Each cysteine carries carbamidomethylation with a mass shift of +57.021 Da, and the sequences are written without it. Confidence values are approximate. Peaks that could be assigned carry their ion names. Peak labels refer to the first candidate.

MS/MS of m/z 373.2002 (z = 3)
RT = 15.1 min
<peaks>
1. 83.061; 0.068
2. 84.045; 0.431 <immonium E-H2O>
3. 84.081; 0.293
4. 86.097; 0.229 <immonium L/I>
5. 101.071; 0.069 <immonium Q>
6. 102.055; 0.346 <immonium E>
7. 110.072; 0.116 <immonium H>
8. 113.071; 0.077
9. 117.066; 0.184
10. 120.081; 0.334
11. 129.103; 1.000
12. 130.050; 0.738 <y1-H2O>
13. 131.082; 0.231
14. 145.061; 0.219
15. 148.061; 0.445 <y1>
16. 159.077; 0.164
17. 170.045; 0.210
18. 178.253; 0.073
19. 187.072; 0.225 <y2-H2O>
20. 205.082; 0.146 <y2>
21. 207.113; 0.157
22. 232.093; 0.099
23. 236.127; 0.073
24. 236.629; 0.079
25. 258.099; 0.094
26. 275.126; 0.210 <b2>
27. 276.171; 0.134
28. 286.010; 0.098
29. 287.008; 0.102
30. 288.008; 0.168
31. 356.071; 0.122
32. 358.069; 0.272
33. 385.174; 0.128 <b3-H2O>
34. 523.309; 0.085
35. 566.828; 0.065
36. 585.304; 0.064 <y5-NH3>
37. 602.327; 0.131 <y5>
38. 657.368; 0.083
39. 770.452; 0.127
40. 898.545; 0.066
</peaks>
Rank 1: HHQLQRIGE
Certainty: secure, 99%
Calculated mass: 1116.5788 Da
Precursor error: -0.1 ppm
Backbone bonds with an ion: 4 of 8
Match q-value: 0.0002
Observed mass: 1116.579 Da
Residues whose order the peaks leave open: Q3-L4, Q5-I7

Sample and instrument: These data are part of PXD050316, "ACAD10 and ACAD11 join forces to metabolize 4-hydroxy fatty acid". Derived from Homo sapiens. The study examines how ACAD10 and ACAD11 metabolize 4-hydroxy fatty acids and how ACAD10 is internally cleaved during maturation. This dataset contains proteomic analysis of HA-tagged ACAD10 pulled down from HepG2 cells, used to map the internal cleavage site of ACAD10 by searching with trypsin or GluC (semi-specific) digestion settings. Sample details: material: cell lysate affinity pull-down; extract: anti-HA pull-down. Protein cleavage by Glu-C. The spectra come from Orbitrap Fusion Lumos, and fragmentation was by HCD.